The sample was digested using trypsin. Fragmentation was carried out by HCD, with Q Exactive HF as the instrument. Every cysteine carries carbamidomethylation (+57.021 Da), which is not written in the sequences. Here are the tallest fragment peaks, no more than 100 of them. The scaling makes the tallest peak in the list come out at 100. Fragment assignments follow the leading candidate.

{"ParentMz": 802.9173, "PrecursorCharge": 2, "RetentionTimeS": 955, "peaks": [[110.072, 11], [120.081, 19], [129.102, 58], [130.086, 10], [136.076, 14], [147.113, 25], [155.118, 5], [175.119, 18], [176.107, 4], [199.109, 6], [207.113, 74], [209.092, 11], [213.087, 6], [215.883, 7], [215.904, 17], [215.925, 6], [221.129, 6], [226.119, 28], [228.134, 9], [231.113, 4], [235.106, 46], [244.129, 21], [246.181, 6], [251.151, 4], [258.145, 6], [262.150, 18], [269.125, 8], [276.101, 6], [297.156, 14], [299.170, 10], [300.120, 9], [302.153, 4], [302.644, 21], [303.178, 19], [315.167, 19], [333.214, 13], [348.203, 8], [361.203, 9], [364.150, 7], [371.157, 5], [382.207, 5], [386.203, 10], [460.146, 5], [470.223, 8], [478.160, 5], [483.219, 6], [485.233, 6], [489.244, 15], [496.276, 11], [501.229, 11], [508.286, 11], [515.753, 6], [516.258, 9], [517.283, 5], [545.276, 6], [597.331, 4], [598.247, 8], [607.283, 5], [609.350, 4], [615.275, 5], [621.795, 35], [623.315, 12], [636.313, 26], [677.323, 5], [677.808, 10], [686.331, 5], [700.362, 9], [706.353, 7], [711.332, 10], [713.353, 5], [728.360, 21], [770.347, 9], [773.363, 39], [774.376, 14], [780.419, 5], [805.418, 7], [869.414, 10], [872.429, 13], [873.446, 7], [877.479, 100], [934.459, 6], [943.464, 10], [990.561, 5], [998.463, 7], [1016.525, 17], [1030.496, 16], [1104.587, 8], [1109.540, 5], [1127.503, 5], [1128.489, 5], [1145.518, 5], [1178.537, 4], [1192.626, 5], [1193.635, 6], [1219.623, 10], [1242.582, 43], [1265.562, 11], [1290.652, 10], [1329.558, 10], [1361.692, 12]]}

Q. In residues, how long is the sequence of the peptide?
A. A total of 15 residues.

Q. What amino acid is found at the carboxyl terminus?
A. That is lysine (K).

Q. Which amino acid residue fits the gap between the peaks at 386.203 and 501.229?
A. Subtraction gives 115.026, which matches the residue mass of aspartate (D) (115.027).

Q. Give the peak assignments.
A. 147.113 [y1], 246.181 [y2], 333.214 [y3], 496.276 [y4], 609.350 [y5], 780.419 [y7], 877.479 [y8], 990.561 [y9], 1104.587 [y10], 1219.623 [y11], 1290.652 [y12], 1361.692 [y13], 244.129 [b2], 315.167 [b3], 386.203 [b4], 501.229 [b5], 615.275 [b6], 728.360 [b7], 1109.540 [b11], 129.102 [y1-18], 130.086 [y1-17], 382.207 [y7-17^2], 226.119 [b2-18], 297.156 [b3-18], 483.219 [b5-18], 598.247 [b6-17], 711.332 [b7-17], 700.362 [a7], 269.125 [PGN internal], 136.076 [Y immonium]

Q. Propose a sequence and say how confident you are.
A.
- DKAADNIPGNLYSVK [confident]

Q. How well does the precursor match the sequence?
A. Using the theoretical m/z of 802.9176, one obtains an error of -0.3 ppm.

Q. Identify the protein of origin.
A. Photosystem II stability/assembly factor (LOC100843413, A0A0Q3H0S0), residues 354 to 368.

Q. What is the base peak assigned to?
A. m/z 877.479: y8, the last 8 residues (PGNLYSVK), charge 1+.